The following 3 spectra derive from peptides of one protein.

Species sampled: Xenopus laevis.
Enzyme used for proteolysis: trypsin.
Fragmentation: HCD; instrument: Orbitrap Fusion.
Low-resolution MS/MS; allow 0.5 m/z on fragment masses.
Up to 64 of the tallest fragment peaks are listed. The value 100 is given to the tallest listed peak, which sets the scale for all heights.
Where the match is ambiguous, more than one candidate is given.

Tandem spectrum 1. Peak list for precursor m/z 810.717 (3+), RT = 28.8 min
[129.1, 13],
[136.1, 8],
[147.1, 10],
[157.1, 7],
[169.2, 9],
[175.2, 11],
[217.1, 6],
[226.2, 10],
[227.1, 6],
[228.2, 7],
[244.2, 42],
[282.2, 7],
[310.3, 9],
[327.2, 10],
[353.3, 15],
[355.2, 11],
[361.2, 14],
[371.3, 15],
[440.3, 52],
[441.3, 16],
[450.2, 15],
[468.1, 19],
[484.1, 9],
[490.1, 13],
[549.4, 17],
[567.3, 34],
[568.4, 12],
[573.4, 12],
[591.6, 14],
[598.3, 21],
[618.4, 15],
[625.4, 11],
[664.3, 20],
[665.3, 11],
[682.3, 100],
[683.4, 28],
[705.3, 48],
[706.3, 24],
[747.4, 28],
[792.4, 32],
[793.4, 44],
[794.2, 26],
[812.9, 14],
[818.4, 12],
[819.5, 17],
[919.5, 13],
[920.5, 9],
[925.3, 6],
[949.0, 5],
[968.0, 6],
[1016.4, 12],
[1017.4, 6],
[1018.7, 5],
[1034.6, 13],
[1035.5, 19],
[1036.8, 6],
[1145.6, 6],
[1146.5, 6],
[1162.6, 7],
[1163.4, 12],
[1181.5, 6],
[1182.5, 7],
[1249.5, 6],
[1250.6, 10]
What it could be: {"TDKDLHDENLSQDTLSQESVR": "99%"}
Peak identities: y1-H2O = 157.1, y1 = 175.2, b2 = 217.1, b3-H2O = 327.2, y6++ = 353.3, y3 = 361.2, y4 = 490.1, b5 = 573.4, b10++ = 591.6, y5 = 618.4, y11++ = 625.4, y12++ = 682.3, y6 = 705.3, y6 13C = 706.3, y7 = 818.4, y8 = 919.5, y8 13C = 920.5, y9 = 1034.6, b18++ = 1035.5, y10-NH3 = 1145.6, y10 = 1162.6, b10 = 1181.5, y11 = 1249.5, b11-H2O = 1250.6

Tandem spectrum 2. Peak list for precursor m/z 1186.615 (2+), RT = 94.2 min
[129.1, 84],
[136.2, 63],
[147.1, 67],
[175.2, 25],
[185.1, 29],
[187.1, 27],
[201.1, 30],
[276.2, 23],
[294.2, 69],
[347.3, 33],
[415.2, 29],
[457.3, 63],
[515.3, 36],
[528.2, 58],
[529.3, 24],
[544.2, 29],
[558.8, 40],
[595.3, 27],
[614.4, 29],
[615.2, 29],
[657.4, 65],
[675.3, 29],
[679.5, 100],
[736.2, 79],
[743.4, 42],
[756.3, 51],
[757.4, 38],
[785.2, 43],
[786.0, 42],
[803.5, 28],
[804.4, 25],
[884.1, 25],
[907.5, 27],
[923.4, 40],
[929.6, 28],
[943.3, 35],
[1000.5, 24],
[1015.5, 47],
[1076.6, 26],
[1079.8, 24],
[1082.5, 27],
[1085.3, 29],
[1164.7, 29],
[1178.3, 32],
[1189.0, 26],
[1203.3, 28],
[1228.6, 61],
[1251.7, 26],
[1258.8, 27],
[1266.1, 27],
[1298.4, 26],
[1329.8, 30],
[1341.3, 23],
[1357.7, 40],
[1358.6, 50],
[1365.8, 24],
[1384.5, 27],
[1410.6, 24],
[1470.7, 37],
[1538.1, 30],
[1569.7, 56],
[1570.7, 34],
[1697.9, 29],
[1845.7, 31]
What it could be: {"TIERQDAETALELVQFAYFK": "99%"}
Peak identities: y1-H2O = 129.1, imm(Y) = 136.2, y1 = 147.1, a2 = 187.1, y2-H2O = 276.2, y2 = 294.2, y3 = 457.3, y4 = 528.2, y4 13C = 529.3, y5-H2O = 657.4, y5 = 675.3, b12++ = 679.5, b13++ = 736.2, b6 = 743.4, y6 = 803.5, b8 = 943.3, y8 = 1015.5, y18++ = 1079.8, b11 = 1228.6, b12 = 1357.7, b13 = 1470.7, b14 = 1569.7, b14 13C = 1570.7, b15 = 1697.9

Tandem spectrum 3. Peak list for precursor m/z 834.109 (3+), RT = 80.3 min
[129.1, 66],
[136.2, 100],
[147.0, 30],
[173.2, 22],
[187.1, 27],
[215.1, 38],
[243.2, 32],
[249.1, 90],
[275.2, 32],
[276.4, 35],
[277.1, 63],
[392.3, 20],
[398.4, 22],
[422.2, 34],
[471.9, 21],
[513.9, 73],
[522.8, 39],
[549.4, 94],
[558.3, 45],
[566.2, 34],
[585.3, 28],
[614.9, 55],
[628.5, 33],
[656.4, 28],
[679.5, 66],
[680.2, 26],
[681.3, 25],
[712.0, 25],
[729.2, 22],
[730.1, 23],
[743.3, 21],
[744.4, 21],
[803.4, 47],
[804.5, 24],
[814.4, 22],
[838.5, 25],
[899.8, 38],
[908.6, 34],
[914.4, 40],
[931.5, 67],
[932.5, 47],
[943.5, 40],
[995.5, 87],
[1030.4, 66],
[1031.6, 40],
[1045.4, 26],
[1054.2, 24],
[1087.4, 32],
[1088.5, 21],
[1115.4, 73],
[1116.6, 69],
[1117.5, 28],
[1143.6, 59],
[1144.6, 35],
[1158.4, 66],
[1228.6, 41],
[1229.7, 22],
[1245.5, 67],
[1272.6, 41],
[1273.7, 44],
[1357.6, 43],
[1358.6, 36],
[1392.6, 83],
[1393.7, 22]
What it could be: {"TIERQDAETALELVQFAYFKK": "99%"}
Peak identities: imm(Y) = 136.2, y1 = 147.0, a2 = 187.1, b2 = 215.1, y2 = 275.2, y3 = 422.2, b9++ = 522.8, b10++ = 558.3, y4 = 585.3, b11++ = 614.9, y5 = 656.4, b12++ = 679.5, y12++ = 729.2, b6 = 743.3, y6 = 803.4, y6 13C = 804.5, b7 = 814.4, y7 = 931.5, y7 13C = 932.5, b8 = 943.5, y8 = 1030.4, y8 13C = 1031.6, b10 = 1115.4, y9 = 1143.6, y9 13C = 1144.6, b11 = 1228.6, b11 13C = 1229.7, y10 = 1272.6, b12 = 1357.6, b12 13C = 1358.6

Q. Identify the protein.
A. Maternal DNA replication licensing factor mcm3 (mmcm3, P49739).

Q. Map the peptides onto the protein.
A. TIERQDAETALELVQFAYFK (636-655), TIERQDAETALELVQFAYFKK (636-656), TDKDLHDENLSQDTLSQESVR (665-685).

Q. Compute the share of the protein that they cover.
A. Covered residues: 42/807 (5%).